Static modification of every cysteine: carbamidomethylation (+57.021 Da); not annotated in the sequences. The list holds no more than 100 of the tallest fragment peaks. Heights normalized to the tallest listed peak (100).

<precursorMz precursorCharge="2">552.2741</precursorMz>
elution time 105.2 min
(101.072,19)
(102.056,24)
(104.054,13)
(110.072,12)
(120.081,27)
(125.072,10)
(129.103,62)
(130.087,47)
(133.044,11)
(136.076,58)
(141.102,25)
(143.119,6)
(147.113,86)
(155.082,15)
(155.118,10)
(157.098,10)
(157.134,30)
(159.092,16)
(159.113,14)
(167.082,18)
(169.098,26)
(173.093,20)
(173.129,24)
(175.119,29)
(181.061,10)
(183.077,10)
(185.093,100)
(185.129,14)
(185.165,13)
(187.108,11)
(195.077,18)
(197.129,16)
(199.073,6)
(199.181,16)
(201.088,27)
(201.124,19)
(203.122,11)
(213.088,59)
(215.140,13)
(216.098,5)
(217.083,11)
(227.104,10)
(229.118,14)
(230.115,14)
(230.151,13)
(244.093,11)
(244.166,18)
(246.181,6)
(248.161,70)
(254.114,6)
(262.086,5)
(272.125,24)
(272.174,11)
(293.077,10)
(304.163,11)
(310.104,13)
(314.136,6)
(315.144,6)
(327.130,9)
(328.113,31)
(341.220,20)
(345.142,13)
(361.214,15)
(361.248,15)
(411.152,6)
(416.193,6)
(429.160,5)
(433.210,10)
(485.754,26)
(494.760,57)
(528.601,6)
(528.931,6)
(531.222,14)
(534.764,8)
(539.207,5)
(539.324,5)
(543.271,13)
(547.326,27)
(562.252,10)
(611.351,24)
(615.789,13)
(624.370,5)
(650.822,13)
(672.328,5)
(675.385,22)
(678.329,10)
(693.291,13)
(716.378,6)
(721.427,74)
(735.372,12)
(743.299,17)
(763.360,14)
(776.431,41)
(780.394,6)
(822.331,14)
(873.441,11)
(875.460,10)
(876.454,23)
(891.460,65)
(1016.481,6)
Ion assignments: 147.11 = y1 +K, 248.16 = y2 +T, 361.25 = y3 +I, 547.33 = y4 +W, 675.39 = y5 +Q, 776.43 = y6 +T, 891.46 = y7 +D, 494.76 = y8 2+ +P, 213.09 = b2 +N[Deamidated]P, 328.11 = b3 +D, 429.16 = b4 +T, 743.30 = b6 +QW, 129.10 = y1-H2O, 130.09 = y1-NH3, 230.15 = y2-H2O, 485.75 = y8-H2O 2+, 195.08 = b2-H2O, 310.10 = b3-H2O, 411.15 = b4-H2O, 539.21 = b5-H2O, 185.09 = a2, 543.27 = p-H2O 2+, 314.14 = int PDT, 327.13 = int DTQ-H2O, 345.14 = int DTQ, 416.19 = int TQW, 531.22 = int DTQW, 101.07 = imm Q, 159.09 = imm W
Best hit: N[Deamidated]PDTQWITK
P(correct): 0.99
Close rivals: none found
Modified residues: deamidation on N1
Formula: C49H74N12O17
Calculated monoisotopic mass: 1102.5295 Da
Precursor mass error: +3.8 ppm
Matched intensity: 46%
Backbone bonds with an ion: 8 of 8
Protein: Large ribosomal subunit protein eL15 (RPL15, P61313)
Organism: Homo sapiens
Precursor neutral mass: 1102.534 Da
Order not shown by the fragments: none

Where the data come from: Species: Homo sapiens. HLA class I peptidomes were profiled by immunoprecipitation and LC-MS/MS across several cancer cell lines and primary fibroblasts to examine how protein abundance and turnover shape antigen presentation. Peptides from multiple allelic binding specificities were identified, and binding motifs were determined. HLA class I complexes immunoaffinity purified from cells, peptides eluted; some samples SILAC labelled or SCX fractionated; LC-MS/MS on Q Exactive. The sample: material: cells; extract: HLA class I bound peptides (immunoprecipitation); fraction: SCX fraction 1. Fragmentation mode: HCD.